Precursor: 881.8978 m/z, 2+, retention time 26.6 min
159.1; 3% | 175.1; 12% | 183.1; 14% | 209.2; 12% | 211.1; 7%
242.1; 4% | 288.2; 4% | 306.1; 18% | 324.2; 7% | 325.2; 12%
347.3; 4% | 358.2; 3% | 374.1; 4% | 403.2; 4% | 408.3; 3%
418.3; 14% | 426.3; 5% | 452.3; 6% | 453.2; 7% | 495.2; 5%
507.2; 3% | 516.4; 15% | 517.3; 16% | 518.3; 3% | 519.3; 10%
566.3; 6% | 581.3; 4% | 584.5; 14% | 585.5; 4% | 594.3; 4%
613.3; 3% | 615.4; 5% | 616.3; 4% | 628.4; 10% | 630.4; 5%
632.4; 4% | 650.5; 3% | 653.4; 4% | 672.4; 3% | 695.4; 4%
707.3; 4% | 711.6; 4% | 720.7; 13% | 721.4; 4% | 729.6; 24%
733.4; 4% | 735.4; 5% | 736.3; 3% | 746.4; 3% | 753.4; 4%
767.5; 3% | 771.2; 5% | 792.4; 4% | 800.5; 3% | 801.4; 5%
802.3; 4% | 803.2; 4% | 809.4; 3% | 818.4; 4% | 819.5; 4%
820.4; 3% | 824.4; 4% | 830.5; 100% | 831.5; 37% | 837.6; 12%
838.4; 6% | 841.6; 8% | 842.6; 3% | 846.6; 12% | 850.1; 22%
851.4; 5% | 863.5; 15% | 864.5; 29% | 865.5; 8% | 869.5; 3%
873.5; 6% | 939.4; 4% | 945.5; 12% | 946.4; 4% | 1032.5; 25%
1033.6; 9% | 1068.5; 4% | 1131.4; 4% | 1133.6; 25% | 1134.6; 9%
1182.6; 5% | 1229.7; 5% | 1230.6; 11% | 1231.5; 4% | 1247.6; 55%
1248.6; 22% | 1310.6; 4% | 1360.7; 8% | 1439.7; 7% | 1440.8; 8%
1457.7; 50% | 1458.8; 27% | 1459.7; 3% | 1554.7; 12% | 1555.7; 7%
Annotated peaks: 175.1 -> y(1) | 418.3 -> y(4) | 517.3 -> y(5) | 733.4 -> y(7) | 830.5 -> y(8) | 945.5 -> y(9) | 1032.5 -> y(10) | 1133.6 -> y(11) | 1247.6 -> y(12) | 1360.7 -> y(13) | 1457.7 -> y(14) | 729.6 -> y(14)^2 | 159.1 -> b(2) | 306.1 -> b(3) | 403.2 -> b(4) | 516.4 -> b(5) | 630.4 -> b(6) | 818.4 -> b(8) | 628.4 -> y(6)-18 | 1230.6 -> y(12)-17 | 1439.7 -> y(14)-18 | 1440.8 -> y(14)-17 | 288.2 -> b(3)-18 | 613.3 -> b(6)-17 | 800.5 -> b(8)-18 | 801.4 -> b(8)-17 | 518.3 -> y(5) M+1 | 831.5 -> y(8) M+1 | 946.4 -> y(9) M+1 | 1033.6 -> y(10) M+1 | 1134.6 -> y(11) M+1 | 1231.5 -> y(12)-17 M+1 | 1248.6 -> y(12) M+1 | 1458.8 -> y(14) M+1
Rank 1: TGM[Oxidation]PINTSDPSEVGADR, secure
Mods: oxidation on M3
Intensity explained: 57%
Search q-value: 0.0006
Precursor neutral mass: 1761.781 Da
Stretches of unproven order: T1-G2, S11-E12, G14-D16

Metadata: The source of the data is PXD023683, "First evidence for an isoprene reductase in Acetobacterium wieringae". The sample: organism: enrichment culture (Acetobacterium wieringae and Comamonas sp.); material: cells; medium: H2/bicarbonate minimal medium; treatment: isoprene; time: 10 days. Proteolytic enzyme: trypsin. Instrument: Orbitrap Fusion Lumos (fragmentation by HCD). Fragment masses are of low resolution, good to about 0.5 m/z.